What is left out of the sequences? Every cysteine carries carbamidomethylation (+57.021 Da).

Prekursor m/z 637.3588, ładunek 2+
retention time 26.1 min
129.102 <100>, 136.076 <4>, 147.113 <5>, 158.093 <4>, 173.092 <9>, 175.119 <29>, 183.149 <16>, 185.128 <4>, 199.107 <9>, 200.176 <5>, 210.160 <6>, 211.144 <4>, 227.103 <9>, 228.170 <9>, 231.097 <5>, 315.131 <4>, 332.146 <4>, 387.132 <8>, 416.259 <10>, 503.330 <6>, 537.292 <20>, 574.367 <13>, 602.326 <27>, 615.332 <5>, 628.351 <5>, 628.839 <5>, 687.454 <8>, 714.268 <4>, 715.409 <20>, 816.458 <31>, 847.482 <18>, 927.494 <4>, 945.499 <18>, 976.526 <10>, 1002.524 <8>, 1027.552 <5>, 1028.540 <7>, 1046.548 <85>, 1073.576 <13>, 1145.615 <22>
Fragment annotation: 175.119 [y1]; 416.259 [y3]; 602.326 [y5]; 715.409 [y6]; 816.458 [y7]; 945.499 [y8]; 1046.548 [y9]; 1145.615 [y10]; 228.170 [b2]; 158.093 [y1-NH3]; 927.494 [y8-H2O]; 1028.540 [y9-H2O]; 210.160 [b2-H2O]; 211.144 [b2-NH3]; 200.176 [a2]; 628.351 [parent-H2O 2+]; 231.097 [internal TE]; 315.131 [internal GEQ]; 332.146 [internal TET]
Likeliest peptide: KVTETLGEQLR, probability 99%
PTMs: none | Monoisotopic mass: 1272.7038 Da | Precursor error: -0.6 ppm | Explained intensity: 52% | Cleavages seen: 8 of 10 | Measured neutral mass: 1272.703 Da | Order not fixed by the main ion series: G7-E8, Q9-L10
Looks chimeric with: AEPECLASKLR, 2+, precursor 637.33. Ions: 503.330 [y4]; 574.367 [y5]; 687.454 [y6]; 847.482 [y7]; 976.526 [y8]; 1073.576 [y9]

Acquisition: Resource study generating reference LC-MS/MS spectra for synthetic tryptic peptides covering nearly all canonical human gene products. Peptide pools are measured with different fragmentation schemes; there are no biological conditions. The sample: run type: standard. Fragmentation used: HCD. Source: synthetic peptides.